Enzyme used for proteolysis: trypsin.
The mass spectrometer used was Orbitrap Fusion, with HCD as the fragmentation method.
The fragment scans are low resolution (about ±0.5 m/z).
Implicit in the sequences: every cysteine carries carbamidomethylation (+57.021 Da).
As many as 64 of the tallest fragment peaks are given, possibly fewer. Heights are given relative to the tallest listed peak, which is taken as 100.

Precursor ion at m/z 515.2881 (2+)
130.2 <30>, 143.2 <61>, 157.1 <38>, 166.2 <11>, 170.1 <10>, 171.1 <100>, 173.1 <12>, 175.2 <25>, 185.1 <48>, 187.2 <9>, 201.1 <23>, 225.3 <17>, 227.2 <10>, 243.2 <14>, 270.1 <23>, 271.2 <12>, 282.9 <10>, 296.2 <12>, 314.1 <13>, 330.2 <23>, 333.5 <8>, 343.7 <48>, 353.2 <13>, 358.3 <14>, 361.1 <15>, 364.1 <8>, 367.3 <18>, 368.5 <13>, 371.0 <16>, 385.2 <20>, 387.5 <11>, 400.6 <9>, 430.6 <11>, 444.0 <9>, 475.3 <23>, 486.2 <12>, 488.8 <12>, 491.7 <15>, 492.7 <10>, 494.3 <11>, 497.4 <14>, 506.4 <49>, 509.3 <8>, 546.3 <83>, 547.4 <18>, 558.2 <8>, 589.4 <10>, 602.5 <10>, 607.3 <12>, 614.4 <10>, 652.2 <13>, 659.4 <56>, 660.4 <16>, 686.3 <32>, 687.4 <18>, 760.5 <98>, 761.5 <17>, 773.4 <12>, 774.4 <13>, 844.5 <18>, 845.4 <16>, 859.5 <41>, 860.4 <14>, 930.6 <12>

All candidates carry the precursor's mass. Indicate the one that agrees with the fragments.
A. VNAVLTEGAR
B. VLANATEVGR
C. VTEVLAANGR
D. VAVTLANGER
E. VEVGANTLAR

The answer is D, VAVTLANGER. Matched b and y ions by option: 3 for A, 2 for B, 4 for C, 13 for D and 3 for E.

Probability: 0.99
Peak labels: 171.1 -> b2, 760.5 -> y7, 546.3 -> y5, 143.2 -> a2, 659.4 -> y6, 506.4 -> p-H2O^2, 859.5 -> y8, 157.1 -> y1-H2O, 175.2 -> y1, 270.1 -> b3, 330.2 -> y6^2, 475.3 -> y4, 547.4 -> y5 isotope, 761.5 -> y7 isotope, 660.4 -> y6 isotope, 361.1 -> y3, 860.4 -> y8 isotope, 353.2 -> b4-H2O, 930.6 -> y9